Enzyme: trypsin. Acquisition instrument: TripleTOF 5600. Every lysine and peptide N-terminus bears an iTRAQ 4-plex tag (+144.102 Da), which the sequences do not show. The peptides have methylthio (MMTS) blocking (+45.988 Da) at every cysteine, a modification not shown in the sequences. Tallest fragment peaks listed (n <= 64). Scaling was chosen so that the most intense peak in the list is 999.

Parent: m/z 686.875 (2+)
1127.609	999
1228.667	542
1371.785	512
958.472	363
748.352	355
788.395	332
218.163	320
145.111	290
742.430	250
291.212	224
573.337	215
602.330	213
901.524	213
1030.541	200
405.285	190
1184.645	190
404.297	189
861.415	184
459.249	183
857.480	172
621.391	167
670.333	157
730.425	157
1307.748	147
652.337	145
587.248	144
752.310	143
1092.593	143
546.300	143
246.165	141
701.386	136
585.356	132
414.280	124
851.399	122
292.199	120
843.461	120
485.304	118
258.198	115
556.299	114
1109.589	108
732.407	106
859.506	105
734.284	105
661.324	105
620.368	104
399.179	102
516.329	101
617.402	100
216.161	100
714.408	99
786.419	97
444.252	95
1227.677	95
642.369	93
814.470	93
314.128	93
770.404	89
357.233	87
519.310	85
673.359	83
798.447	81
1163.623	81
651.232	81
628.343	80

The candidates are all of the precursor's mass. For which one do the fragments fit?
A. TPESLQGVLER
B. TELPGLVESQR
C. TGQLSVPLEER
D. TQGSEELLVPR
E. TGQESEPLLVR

Answer: A (TPESLQGVLER).

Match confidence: almost certain, 99%
Marked peaks:
m/z 1127.609: y10
m/z 218.163: a1
m/z 573.337: y5
m/z 901.524: y8
m/z 1030.541: y9
m/z 701.386: y6
m/z 556.299: y5-NH3
m/z 1109.589: y10-H2O
m/z 444.252: a3
m/z 814.470: y7